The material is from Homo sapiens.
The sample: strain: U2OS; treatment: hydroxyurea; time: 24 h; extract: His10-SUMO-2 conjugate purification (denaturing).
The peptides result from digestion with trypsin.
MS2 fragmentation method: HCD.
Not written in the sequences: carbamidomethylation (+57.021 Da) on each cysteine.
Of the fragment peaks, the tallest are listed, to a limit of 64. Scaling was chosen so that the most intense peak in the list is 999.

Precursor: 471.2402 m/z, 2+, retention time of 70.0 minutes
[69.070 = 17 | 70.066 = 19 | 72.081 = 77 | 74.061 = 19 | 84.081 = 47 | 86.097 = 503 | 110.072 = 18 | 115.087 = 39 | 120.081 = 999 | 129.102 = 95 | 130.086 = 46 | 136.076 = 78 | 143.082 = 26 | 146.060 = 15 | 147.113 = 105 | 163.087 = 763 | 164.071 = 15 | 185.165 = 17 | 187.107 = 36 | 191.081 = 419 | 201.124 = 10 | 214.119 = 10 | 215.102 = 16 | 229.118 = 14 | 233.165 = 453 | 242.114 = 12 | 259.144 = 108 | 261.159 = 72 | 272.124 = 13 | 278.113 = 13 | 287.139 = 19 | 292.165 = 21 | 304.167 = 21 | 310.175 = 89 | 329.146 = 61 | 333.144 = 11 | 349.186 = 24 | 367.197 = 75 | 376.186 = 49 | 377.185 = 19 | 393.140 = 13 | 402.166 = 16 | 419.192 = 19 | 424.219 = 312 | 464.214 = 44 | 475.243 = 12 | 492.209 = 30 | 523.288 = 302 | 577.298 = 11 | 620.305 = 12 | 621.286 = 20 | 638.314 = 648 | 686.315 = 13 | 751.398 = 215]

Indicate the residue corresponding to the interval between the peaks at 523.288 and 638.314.
Taking the difference yields 115.026, in agreement with aspartate (D), residue mass 115.027.

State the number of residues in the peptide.
Length: 8 residues.

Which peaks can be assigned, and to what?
[(72.081, "imm V"), (84.081, "imm K-NH3"), (86.097, "imm L/I"), (120.081, "imm F"), (129.102, "y1-H2O"), (130.086, "y1-NH3"), (136.076, "imm Y"), (147.113, "y1"), (163.087, "a1"), (187.107, "int. DV-CO"), (191.081, "b1"), (201.124, "int. ID-CO"), (214.119, "int. VGG"), (215.102, "int. DV"), (229.118, "int. ID"), (272.124, "int. DVG"), (278.113, "int. GGY"), (292.165, "y2-H2O"), (304.167, "b2"), (310.175, "y2"), (329.146, "int. DVGG"), (349.186, "y3-H2O"), (367.197, "y3"), (419.192, "b3"), (424.219, "y4"), (523.288, "y5"), (620.305, "y6-H2O"), (621.286, "y6-NH3"), (638.314, "y6"), (751.398, "y7")]

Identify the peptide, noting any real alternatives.
[Carbamyl]-FIDVGGYK
Estimated confidence: high, 99%

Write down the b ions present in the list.
b1, b2 and b3.

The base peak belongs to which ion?
m/z 120.081 is labelled imm F, which refers to the immonium ion of phenylalanine.